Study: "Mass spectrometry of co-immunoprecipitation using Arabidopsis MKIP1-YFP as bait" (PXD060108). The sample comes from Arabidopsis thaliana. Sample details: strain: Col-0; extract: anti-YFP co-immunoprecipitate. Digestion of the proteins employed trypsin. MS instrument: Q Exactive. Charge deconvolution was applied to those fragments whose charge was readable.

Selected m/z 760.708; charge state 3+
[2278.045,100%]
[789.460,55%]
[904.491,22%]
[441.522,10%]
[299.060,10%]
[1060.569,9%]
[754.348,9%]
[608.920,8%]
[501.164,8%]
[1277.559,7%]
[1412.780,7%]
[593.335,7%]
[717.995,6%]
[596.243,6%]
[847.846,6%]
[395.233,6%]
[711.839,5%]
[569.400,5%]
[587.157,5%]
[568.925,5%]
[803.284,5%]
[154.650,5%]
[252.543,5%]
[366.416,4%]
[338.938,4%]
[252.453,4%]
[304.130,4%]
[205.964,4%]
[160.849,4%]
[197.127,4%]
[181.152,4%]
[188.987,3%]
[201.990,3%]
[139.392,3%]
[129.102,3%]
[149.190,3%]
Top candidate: KSQSQSTSDAEAGVDPVGFLTR
Reliability: 0.60
Not ruled out: nothing close
Annotated peaks: [(789.46, "y7+"), (904.49, "y8+"), (1060.57, "y10+"), (1277.56, "b13+"), (593.34, "y5+"), (395.23, "y7++")]